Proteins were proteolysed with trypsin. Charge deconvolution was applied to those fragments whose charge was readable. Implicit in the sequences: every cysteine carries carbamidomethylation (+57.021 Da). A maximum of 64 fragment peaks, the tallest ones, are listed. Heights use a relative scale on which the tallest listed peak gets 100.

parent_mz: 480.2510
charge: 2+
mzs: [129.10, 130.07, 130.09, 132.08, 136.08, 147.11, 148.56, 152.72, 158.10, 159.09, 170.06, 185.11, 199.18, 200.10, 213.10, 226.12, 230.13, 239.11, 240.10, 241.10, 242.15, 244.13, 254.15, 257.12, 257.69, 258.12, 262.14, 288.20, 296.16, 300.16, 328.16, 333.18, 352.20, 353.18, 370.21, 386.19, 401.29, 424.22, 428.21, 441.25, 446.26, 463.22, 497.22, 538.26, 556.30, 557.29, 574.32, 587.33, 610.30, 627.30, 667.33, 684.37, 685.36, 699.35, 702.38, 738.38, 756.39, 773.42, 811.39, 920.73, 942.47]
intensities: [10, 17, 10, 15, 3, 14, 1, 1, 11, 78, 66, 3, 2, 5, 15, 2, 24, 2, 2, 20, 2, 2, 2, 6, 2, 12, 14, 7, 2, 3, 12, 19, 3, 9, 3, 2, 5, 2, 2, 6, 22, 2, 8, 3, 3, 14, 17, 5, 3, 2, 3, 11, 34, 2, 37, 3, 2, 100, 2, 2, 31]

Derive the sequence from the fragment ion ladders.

Since the precursor at m/z 480.2510 has charge 2+, its neutral mass is 958.487 Da.

y series from the C-terminal end, starting value H2O + H+ (19.018):
y1 147.11: +128.09 = K
y2 262.14: +115.03 = D
y3 333.18: +71.04 = A
y4 446.26: +113.08 = L/I
y5 574.32: +128.06 = Q
y6 702.38: +128.06 = Q
y7 773.42: +71.04 = A
Intact peptide (MH+) less the final y ion: 186.07 = W

b ions in order from the N-terminus, measured from a proton (1.007):
b2 258.12: +257.11 = a gap, perhaps A + W, or E + Q
b3 386.19: +128.07 = Q

Match: WAQQLADK, calculated mass 958.487 Da. The steps do not tell L from I, so the letters chosen there are not shown by the ladders.

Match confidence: 99%
Marked peaks: y1 = 147.11, y2 = 262.14, y3 = 333.18, y4 = 446.26, y5 = 574.32, y6 = 702.38, y7 = 773.42, b2 = 258.12, b3 = 386.19, y1-H2O = 129.10, y1-NH3 = 130.09, y2-H2O = 244.13, y5-NH3 = 557.29, y6-H2O = 684.37, y6-NH3 = 685.36, y7-NH3 = 756.39, b4-NH3 = 497.22, b5-NH3 = 610.30, a2 = 230.13, int AQ = 200.10, int QL = 242.15, int QQ = 257.12, int LAD = 300.16, int AQQ = 328.16, int QQL = 370.21, int AQQL = 441.25, Imm-W = 159.09